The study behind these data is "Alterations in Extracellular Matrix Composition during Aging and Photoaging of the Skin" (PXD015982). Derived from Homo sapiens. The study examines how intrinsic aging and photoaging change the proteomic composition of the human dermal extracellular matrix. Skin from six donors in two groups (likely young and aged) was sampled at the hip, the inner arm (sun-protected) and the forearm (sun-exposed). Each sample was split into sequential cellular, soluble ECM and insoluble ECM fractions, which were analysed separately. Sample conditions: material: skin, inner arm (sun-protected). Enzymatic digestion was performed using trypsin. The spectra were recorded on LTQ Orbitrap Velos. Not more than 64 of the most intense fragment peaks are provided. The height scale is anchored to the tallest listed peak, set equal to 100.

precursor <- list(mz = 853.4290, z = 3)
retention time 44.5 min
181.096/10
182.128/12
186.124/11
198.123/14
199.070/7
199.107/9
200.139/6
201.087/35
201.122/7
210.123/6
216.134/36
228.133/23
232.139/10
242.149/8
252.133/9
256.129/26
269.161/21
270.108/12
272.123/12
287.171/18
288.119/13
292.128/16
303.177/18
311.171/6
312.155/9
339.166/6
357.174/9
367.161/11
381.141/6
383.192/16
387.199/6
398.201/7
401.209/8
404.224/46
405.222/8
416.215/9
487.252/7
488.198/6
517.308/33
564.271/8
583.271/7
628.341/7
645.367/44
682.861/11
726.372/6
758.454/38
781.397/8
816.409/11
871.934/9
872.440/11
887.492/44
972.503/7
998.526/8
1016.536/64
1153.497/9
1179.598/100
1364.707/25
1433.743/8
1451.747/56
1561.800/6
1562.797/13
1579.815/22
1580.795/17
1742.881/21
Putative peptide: SKAEAESLYQSK[Carbamidomethyl]YEELQITAGR
ID confidence: 90%
Elemental formula: C110H176N30O40
Error: -0.3 ppm
Intensity explained: 77%
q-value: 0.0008
Source protein: Keratin, type II cytoskeletal 1 (KRT1, P04264)
Position in protein: 365-386
Organism: Homo sapiens
Observed mass: 2557.265 Da
Stretches of unproven order: S1-K2, E6-L8, G21-R22
Fragment ions: 198.123 = b2-H2O, 199.107 = b2-NH3, 200.139 = int(KA), 201.087 = int(AE), 201.122 = int(SL), 216.134 = b2, 232.139 = y2, 242.149 = int(LQ), 269.161 = b3-H2O, 270.108 = int(AES-H2O), 272.123 = int(AEA), 287.171 = b3, 288.119 = int(AES), 292.128 = int(YQ), 303.177 = y3, 387.199 = y4-NH3, 398.201 = b4-H2O, 404.224 = y4, 416.215 = b4, 487.252 = b5, 517.308 = y5, 628.341 = y6-NH3, 645.367 = y6, 682.861 = y11++, 726.372 = y12++, 758.454 = y7, 781.397 = y13-H2O++, 816.409 = b8, 871.934 = y14++, 872.440 = y14++ 13C, 887.492 = y8, 998.526 = y9-H2O, 1016.536 = y9, 1179.598 = y10, 1364.707 = y11, 1433.743 = y12-H2O, 1451.747 = y12, 1561.800 = y13-H2O, 1579.815 = y13, 1742.881 = y14